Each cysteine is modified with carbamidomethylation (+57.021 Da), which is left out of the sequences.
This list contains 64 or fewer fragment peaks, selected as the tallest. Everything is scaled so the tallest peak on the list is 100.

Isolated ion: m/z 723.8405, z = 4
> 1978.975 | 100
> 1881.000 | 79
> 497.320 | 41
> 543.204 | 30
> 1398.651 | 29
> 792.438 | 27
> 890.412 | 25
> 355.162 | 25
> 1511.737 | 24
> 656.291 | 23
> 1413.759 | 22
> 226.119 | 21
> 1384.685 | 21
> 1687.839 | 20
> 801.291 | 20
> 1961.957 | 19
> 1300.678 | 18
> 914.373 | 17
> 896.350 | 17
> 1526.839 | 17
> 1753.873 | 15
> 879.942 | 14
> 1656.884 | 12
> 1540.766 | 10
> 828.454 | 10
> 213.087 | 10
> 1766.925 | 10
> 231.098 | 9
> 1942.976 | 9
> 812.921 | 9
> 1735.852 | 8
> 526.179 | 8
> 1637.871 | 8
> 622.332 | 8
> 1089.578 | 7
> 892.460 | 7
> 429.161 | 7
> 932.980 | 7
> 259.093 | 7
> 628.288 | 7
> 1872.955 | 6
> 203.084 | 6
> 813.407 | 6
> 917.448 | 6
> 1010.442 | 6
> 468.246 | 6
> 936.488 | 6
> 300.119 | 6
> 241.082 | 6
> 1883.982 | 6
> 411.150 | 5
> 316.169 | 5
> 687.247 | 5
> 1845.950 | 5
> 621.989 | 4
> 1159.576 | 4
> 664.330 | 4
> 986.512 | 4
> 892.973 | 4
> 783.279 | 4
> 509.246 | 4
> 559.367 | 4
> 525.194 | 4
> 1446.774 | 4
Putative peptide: EEPDSENIPQELLSNLGHPES[+79.9663]PPRK
Match probability: 0.99
Calculated mass: 2891.3338 Da | Precursor error: -0.3 ppm | Explained intensity: 72% | From protein: S-phase kinase-associated protein 2 (SKP2, Q13309) | Protein's organism: Homo sapiens
Explained peaks: 213.087 internal-PD; 226.119 internal-PQ; 231.098 a2; 241.082 b2-H2O; 259.093 b2; 300.119 internal-PDS; 355.162 internal-PQE; 429.161 internal-EPDS; 468.246 internal-IPQE; 497.320 y4; 543.204 internal-PDSEN; 656.291 internal-PDSENI; 687.247 b6; 783.279 b7-H2O; 792.438 y7-H3PO4; 801.291 b7; 812.921 y14++; 828.454 y15-H3PO4++; 890.412 y7; 914.373 b8; 986.512 y9-H3PO4; 1010.442 y8-NH3; 1300.678 y12-H3PO4; 1398.651 y12; 1413.759 y13-H3PO4; 1511.737 y13; 1526.839 y14-H3PO4; 1735.852 y15-H2O; 1753.873 y15; 1881.000 y17-H3PO4; 1961.957 y17-NH3; 1978.975 y17

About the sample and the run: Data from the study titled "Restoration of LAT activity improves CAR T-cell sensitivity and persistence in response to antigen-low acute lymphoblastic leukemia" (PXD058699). Sampled organism(s): Homo sapiens. Digestion of the proteins employed trypsin. Which instrument? Q Exactive HF-X. Peaks come from MaxQuant's processed lists, in which most multiply charged fragments are given as 1+.